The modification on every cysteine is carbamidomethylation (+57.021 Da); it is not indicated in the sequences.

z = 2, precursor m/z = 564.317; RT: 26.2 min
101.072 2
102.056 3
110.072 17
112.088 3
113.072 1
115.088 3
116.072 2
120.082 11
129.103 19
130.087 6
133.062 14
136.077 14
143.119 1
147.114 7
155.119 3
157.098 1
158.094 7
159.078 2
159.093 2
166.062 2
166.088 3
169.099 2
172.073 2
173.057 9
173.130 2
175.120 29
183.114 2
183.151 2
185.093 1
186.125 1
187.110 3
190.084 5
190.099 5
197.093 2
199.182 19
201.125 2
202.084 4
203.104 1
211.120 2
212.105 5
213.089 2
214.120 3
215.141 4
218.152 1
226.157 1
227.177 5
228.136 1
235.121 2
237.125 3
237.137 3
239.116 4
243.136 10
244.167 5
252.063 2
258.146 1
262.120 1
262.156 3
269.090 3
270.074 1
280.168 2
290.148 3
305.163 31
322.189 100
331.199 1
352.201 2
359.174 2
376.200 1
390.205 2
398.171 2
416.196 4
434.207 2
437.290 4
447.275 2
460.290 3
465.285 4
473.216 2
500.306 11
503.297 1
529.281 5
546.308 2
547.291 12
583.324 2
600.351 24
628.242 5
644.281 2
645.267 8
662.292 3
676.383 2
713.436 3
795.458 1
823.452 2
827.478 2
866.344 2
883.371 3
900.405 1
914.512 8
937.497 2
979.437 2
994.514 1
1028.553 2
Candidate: VNSNIPTNLR
Estimated confidence: firm, 99%
Lower-ranked matches: -
Modifications: none
Share of listed intensity explained: 16%
Source protein: Fibrinogen beta chain (FGB, P02675)
Location: 187-196
Specificity: one end was not made by the enzyme
Explained peaks:
175.120  y1
600.351  y5
914.512  y8
158.094  y1-NH3
214.120  b2
713.436  y6
112.088  R-NH3 immonium
827.478  y7
197.093  b2-NH3
583.324  y5-NH3
398.171  b4-NH3
1028.553  y9
186.125  a2
503.297  y4

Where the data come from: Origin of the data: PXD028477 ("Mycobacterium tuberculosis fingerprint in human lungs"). Species listed for the study: Homo sapiens and Mycobacterium tuberculosis H37Rv. The sample: material: exhaled breath condensate; extract: total protein, trypsin digest. Digestion protease: trypsin. Mass spectrometer: Q Exactive HF-X.